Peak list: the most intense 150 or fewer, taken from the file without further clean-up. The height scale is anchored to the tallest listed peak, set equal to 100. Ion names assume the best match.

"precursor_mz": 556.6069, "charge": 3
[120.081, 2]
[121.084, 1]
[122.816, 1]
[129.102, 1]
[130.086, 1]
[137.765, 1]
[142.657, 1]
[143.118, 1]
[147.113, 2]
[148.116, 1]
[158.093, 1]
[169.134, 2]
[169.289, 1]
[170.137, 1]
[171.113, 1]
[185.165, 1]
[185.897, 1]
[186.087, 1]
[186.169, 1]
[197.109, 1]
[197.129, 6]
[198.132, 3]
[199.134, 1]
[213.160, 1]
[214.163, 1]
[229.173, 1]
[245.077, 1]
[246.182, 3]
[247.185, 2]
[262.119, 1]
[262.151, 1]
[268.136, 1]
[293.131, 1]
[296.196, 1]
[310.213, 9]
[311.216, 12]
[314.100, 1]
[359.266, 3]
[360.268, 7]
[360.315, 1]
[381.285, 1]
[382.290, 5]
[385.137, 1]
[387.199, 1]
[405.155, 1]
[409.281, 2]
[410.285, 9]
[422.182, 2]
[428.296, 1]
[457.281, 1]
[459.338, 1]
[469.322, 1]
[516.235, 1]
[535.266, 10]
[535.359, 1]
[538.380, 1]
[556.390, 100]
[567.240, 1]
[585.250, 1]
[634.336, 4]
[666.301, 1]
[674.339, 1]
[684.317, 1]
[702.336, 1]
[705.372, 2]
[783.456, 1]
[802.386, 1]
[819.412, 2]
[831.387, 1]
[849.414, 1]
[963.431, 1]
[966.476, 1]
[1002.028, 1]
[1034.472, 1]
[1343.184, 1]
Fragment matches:
ion	m/z
y2 +SR	262.151
y3 +C(+57.02)	422.182
y4 +L	535.266
y4^2	268.136
y5 +V	634.336
y6 +A	705.372
y7 +N	819.412
y8 +F	966.476
b2 +LG	171.113
b5 +TDE	516.235
b7 +SV	702.336
b8 +F	849.414
b9 +N	963.431
b10 +A	1034.472
y1-17	158.093
y3-17	405.155
y7-17	802.386
b6-18	585.250
b7-18	684.317
b8-18	831.387
a2	143.118
a7	674.339
F immonium	120.081
F immonium 13C	121.084
Possible peptides:
* LGTDESVFNAVLC(+57.02)SR (confident, 99%)
PTMs: carbamidomethylation on C13 | Molecular formula: C70H114N20O25S | Calculated monoisotopic mass: 1666.7985 Da | Error: +0.2 ppm | Cleavages seen: 9 of 14 | Observed mass: 1666.799 Da

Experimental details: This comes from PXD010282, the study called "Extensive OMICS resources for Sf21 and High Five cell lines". Organisms in this study: Spodoptera frugiperda and Trichoplusia ni. Experimental condition: strain: High Five; material: cells; extract: tryptic peptides, high pH reversed-phase prefractionated; method: MaxQuant Andromeda peak list, HCD FTMS. Proteolysis was carried out with trypsin. Fragments with a clear isotope pattern were recalculated as singly charged ions.